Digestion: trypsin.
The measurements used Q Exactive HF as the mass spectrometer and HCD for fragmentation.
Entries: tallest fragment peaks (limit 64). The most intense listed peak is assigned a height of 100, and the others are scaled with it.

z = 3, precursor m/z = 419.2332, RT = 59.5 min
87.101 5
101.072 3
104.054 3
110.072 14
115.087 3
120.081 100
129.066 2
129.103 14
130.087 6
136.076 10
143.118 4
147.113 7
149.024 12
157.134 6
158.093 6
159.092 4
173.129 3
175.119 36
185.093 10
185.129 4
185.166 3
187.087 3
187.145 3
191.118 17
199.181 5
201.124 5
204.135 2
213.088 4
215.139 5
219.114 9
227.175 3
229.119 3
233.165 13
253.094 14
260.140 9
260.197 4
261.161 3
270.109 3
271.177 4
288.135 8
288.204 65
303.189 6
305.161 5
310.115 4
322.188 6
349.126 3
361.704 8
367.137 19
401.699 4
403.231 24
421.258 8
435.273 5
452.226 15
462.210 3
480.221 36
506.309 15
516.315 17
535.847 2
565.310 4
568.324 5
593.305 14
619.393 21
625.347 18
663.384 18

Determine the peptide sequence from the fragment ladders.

Neutral mass 1254.678 Da (precursor m/z 419.2332, 3+).

y series from the C-terminal end, starting value H2O + H+ (19.018):
y1 175.119: +156.101 = R
y2 288.204: +113.085 = L/I
y3 403.231: +115.027 = D
y4 516.315: +113.084 = L/I
y5 663.384: +147.069 = F
Beyond the last y ion, up to the whole peptide (MH+): 592.30 = a gap of unknown composition

The b-ion series, read from the N-terminus, with a start of 1.007 (one proton):
b2 253.094: +252.087 = possibly D + H
b3 310.115: +57.021 = G
b4 367.137: +57.022 = G
b5 480.221: +113.084 = L/I
b6 593.305: +113.084 = L/I

That gives (252.087 Da)GGLLFLDLR; these steps do not settle the rest. Mass does not tell L from I, so L stands for either.

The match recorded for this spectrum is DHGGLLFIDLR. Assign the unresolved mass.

252.087 = DH (calculated 252.086)
Total: 1254.672 Da calculated, 1254.678 Da from the precursor.

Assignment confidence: confident, 99%
Fragment ions: immonium H 110.072, immonium F 120.081, y1-NH3 158.093, y1 175.119, int(LL-CO) 199.181, int(ID-CO) 201.124, int(LL) 227.175, int(ID) 229.119, int(LF-CO) 233.165, b2 253.094, int(LF) 261.161, y2-NH3 271.177, y2 288.204, b3 310.115, b4-H2O 349.126, b4 367.137, y3 403.231, a5 452.226, b5-H2O 462.210, b5 480.221, y4 516.315, a6 565.310, b6 593.305, y5 663.384